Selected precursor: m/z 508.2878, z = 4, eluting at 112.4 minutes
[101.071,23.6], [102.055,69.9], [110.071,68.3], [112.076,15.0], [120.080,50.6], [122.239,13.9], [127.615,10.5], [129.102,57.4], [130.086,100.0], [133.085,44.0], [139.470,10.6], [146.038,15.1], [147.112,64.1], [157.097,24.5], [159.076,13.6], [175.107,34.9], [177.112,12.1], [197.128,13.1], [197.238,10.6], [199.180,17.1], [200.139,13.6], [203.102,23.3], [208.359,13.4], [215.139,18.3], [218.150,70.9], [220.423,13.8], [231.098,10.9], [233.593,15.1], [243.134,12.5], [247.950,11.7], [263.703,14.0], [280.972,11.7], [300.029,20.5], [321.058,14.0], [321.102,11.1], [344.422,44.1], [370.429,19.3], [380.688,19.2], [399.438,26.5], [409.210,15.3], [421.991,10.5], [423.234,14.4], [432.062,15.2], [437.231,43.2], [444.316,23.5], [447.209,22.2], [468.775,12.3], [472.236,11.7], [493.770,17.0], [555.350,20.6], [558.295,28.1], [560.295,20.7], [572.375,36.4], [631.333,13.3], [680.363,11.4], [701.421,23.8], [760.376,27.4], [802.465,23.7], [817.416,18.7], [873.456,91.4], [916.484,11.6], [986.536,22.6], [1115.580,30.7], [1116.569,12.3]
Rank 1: ATHHIAEIIELTEQLIAK
Assignment confidence: high
Mods: none
Elemental formula: C91H152N24O28
Error: +0.6 ppm
Backbone bonds with an ion: 13 of 17
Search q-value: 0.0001
Measured neutral mass: 2029.122 Da
Order taken from the database: A1-H4
Fragment matches: 147.11 -> y1, 218.15 -> y2, 444.32 -> y4, 572.38 -> y5, 701.42 -> y6, 802.47 -> y7, 447.21 -> b4, 560.30 -> b5, 631.33 -> b6, 760.38 -> b7, 380.69 -> b7^2+, 873.46 -> b8, 437.23 -> b8^2+, 986.54 -> b9, 493.77 -> b9^2+, 1115.58 -> b10, 558.30 -> b10^2+, 129.10 -> y1-H2O, 130.09 -> y1-NH3, 200.14 -> y2-H2O, 555.35 -> y5-NH3, 197.13 -> internal LT-H2O, 203.10 -> internal TE-CO, 215.14 -> internal LT, 231.10 -> internal TE, 243.13 -> internal EI, 472.24 -> internal LTEQ, 101.07 -> imm(Q), 102.06 -> imm(E), 110.07 -> imm(H)

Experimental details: Conditions of this sample: material: cell-free expression reaction (PURE system); time: 16 h at 37 °C; extract: tryptic digest. The digestion used trypsin. Instrument for these spectra: Q Exactive.